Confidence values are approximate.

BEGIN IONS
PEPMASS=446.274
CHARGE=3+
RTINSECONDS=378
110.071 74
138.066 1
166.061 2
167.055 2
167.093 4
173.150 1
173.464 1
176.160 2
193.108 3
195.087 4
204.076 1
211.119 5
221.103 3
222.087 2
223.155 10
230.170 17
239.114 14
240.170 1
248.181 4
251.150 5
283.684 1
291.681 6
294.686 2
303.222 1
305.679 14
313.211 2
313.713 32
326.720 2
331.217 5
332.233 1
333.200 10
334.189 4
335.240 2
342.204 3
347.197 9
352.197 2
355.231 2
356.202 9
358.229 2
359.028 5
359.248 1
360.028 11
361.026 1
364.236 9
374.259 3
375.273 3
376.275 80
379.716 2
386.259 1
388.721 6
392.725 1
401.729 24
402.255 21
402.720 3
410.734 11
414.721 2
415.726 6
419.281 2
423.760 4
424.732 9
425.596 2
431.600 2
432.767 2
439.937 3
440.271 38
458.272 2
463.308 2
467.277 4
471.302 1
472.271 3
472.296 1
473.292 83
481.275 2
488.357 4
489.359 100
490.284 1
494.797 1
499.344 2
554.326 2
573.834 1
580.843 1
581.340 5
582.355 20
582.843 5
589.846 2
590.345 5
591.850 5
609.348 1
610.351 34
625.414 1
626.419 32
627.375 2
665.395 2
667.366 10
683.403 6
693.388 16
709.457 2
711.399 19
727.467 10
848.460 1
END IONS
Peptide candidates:
- [+229.1629]-TAAHTHIK[+229.1629] 99%
Modified residues: a TMT 6/10/11-plex tag on the N-terminus and a TMT 6/10/11-plex tag on K8
Calculated mass: 1335.8029 Da
Bond coverage: 7 of 7
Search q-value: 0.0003
Neutral mass: 1335.800 Da
Order taken from the database: none
Matched peaks: 376.275 -> y1, 489.359 -> y2, 626.419 -> y3, 313.713 -> y3++, 727.467 -> y4, 364.236 -> y4++, 432.767 -> y5++, 331.217 -> b1, 402.255 -> b2, 473.292 -> b3, 610.351 -> b4, 305.679 -> b4++, 711.399 -> b5, 356.202 -> b5++, 848.460 -> b6, 424.732 -> b6++, 481.275 -> b7++, 359.248 -> y1-NH3, 709.457 -> y4-H2O, 355.231 -> y4-H2O++, 423.760 -> y5-H2O++, 494.797 -> y7-H2O++, 693.388 -> b5-H2O, 347.197 -> b5-H2O++, 415.726 -> b6-H2O++, 472.271 -> b7-H2O++, 303.222 -> a1, 374.259 -> a2, 582.355 -> a4, 683.403 -> a5, 440.271 -> precursor-H2O+++, 211.119 -> internal HT-CO, 221.103 -> internal HT-H2O, 223.155 -> internal HI-CO, 239.114 -> internal HT, 251.150 -> internal HI, 334.189 -> internal THI-H2O, 352.197 -> internal THI, 110.071 -> imm. H, 230.170 -> whole tag

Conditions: The sample was obtained from Thermochaetoides thermophila. Sample conditions: strain: CGMCC 3.17990; material: mycelium; medium: CCM medium; time: 3 days growth; temperature: 30, 50 and 55 °C mixed in one TMT set; fraction: 13. Proteolytic enzyme: trypsin. Spectra were recorded on Q Exactive Plus using HCD fragmentation.